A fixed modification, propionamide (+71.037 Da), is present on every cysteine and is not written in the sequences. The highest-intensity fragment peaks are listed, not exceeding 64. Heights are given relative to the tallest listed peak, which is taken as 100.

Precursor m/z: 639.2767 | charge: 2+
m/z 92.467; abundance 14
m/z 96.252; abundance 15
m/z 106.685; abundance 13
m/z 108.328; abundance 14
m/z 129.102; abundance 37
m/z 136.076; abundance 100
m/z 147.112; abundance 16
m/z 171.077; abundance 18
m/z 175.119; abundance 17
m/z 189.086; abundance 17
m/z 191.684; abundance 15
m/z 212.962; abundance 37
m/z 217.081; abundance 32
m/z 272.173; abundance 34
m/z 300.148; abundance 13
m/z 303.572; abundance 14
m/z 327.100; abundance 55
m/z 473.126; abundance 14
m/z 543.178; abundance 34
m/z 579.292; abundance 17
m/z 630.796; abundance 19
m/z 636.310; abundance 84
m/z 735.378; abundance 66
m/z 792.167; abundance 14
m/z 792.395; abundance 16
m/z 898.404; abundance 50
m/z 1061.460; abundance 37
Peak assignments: y1+ +R (175.119), y2+ +P (272.173), y5+ +SYG (579.292), y6+ +G (636.310), y7+ +V (735.378), y8+ +M(diox) (898.404), y9+ +Y (1061.460), b2+ +TD (217.081), b4+ +YM(diox) (543.178), a2+ (189.086), int(YM(diox)) (327.100), immonium Y (136.076)
Candidates:
- TDYM(diox)VGSYGPR, 90%
Theoretical neutral mass: 1276.5394 Da
Intensity explained: 67%
Bonds covered: 7 of 10
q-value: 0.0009

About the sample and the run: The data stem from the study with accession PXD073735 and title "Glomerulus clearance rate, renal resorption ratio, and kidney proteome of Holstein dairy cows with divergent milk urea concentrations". Sample: Bos taurus. Experimental condition: strain: German Holstein; material: kidney cortex and medulla; medium: total mixed ration, 15% crude protein. Cleaved with trypsin. Acquisition was done on Q Exactive HF.